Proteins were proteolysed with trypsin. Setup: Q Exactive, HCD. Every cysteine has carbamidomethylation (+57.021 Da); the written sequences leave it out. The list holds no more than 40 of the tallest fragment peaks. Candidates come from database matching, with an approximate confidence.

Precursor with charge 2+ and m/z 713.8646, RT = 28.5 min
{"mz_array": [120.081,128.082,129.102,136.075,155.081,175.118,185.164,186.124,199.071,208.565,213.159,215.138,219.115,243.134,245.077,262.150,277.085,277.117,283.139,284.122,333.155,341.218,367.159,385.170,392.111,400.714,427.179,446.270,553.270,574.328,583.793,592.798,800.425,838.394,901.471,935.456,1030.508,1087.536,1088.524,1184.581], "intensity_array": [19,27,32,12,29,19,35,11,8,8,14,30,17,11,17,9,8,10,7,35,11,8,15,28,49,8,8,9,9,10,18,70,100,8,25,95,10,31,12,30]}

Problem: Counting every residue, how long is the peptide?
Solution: Length: 13 residues.

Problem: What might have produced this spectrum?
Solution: {"IEPGETPEQALSR": "very strong, 99%"}

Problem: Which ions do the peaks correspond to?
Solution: 155.081 -> internal PG | 175.118 -> y1+ | 215.138 -> a2+ | 243.134 -> b2+ | 262.150 -> y2+ | 284.122 -> internal EPG | 385.170 -> internal PGET | 400.714 -> y7++ | 446.270 -> y4+ | 574.328 -> y5+ | 583.793 -> y11-H2O++ | 592.798 -> y11++ | 800.425 -> y7+ | 901.471 -> y8+ | 1030.508 -> y9+ | 1087.536 -> y10+ | 1184.581 -> y11+

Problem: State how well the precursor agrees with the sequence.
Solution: Theoretical m/z 713.8623; mass error +3.3 ppm.

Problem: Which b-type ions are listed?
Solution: b2.

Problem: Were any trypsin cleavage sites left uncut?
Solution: Zero missed sites.